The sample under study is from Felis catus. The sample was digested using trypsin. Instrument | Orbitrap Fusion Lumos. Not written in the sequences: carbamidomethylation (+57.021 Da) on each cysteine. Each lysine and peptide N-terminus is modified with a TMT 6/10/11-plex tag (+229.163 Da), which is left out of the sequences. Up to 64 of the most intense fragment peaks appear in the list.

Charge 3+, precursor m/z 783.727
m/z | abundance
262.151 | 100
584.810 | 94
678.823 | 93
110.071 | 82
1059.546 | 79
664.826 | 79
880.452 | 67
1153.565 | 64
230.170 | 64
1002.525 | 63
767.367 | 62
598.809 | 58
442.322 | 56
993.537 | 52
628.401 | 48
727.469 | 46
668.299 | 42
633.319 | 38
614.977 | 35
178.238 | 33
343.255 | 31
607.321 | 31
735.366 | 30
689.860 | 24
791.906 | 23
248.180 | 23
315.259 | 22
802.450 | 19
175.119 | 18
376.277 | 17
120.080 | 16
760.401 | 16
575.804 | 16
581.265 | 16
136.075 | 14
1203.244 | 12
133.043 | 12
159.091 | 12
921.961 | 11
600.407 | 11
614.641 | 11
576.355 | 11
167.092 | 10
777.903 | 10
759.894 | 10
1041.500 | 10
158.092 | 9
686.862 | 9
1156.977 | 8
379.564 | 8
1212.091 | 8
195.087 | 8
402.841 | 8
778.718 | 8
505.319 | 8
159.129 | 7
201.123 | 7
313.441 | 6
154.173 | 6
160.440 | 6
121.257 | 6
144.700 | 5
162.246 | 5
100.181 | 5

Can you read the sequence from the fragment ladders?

Precursor: m/z 783.727; charge: 3+; neutral mass: 2348.159 Da.

y series, C-terminal residue first, counted from water plus a proton (19.018):
y1 175.119: +156.101 = R
y2 262.151: +87.032 = S
y 581.265: +319.114 = a gap that this step does not resolve
y 668.299: +87.034 = S
y 767.367: +99.068 = V
y 880.452: +113.085 = L/I
y 993.537: +113.085 = L/I
y 1153.565: +160.028 = C(+57.02)
Last y ion to MH+: 1195.60 = a gap that this step does not resolve

b ions: N-terminus first, starting mass one proton (1.007):
b1 343.255: +342.248 = L/I with the terminal +229.16
b2 442.322: +99.067 = V
b3 628.401: +186.079 = W
b4 727.469: +99.068 = V
b6 1002.525: +275.056 = a gap consistent with C(+57.02) + D
b7 1059.546: +57.021 = G

Joining the ladders at b 1059.546 and y 1153.565: 137.06 = H

That gives LVWV<275.056>GHCLLVS<319.114>SR; these steps do not settle the rest. Mass does not tell L from I, so L stands for either.

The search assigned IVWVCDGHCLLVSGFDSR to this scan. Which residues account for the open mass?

C(cam)D accounts for the 275.056 gap (calc. 275.058).
GFD accounts for the 319.114 gap (calc. 319.117).
Whole peptide: calculated 2348.161 Da, measured 2348.159.

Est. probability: 99%
Ion assignments:
  110.071 imm H
  120.080 imm F
  133.043 imm C(cam)
  158.092 y1-NH3
  159.091 imm W
  167.092 internal-GH-CO
  175.119 y1
  195.087 internal-GH
  230.170 intact tag
  262.151 y2
  315.259 a1
  343.255 b1
  442.322 b2
  581.265 y5
  598.809 b8^2
  600.407 a3
  628.401 b3
  668.299 y6
  678.823 b9^2
  727.469 b4
  735.366 b10^2
  767.367 y7
  791.906 b11^2
  880.452 y8
  993.537 y9
  1002.525 b6
  1059.546 b7
  1153.565 y10